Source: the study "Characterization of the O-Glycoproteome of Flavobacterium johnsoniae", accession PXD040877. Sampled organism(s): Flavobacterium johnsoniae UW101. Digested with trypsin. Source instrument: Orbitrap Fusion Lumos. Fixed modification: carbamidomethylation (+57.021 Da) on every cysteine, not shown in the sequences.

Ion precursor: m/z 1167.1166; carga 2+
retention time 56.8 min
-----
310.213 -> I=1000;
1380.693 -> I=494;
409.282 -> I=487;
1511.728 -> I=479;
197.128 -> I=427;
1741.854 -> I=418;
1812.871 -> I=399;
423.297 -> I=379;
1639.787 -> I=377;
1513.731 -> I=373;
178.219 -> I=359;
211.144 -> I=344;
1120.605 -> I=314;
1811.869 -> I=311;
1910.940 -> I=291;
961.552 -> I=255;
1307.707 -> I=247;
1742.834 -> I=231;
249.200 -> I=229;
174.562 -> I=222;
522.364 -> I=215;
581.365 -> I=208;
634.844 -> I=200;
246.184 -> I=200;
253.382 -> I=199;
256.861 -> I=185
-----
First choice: IPVIVATQMMETMITSLTPTR
Assignment confidence: 90%
Mods: none | Elemental formula: C101H177N25O31S3 | Explained intensity: 65% | Backbone bonds with an ion: 8 of 20 | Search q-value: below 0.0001 | From protein: Pyruvate kinase (Fjoh_1141, A5FKV1) | Protein's organism: Flavobacterium johnsoniae | Observed mass: 2332.219 Da | Residues the ladder does not order: I1-P2, A6-T7, M10-E11, T12-R21
Fragment assignments:
-----
310.213 -> I=1000 (b(3));
1380.693 -> I=494 (y(12));
409.282 -> I=487 (int(PVIV));
1511.728 -> I=479 (y(13));
197.128 -> I=427 (int(PV));
1741.854 -> I=418 (none);
1812.871 -> I=399 (y(16) isotope);
423.297 -> I=379 (b(4));
1639.787 -> I=377 (y(14));
1513.731 -> I=373 (none);
178.219 -> I=359 (none);
211.144 -> I=344 (b(2));
1120.605 -> I=314 (y(10));
1811.869 -> I=311 (y(16));
1910.940 -> I=291 (y(17));
961.552 -> I=255 (none);
1307.707 -> I=247 (none);
1742.834 -> I=231 (none);
249.200 -> I=229 (none);
174.562 -> I=222 (none);
522.364 -> I=215 (b(5));
581.365 -> I=208 (int(PVIVAT));
634.844 -> I=200 (none);
246.184 -> I=200 (none);
253.382 -> I=199 (none);
256.861 -> I=185 (none)
-----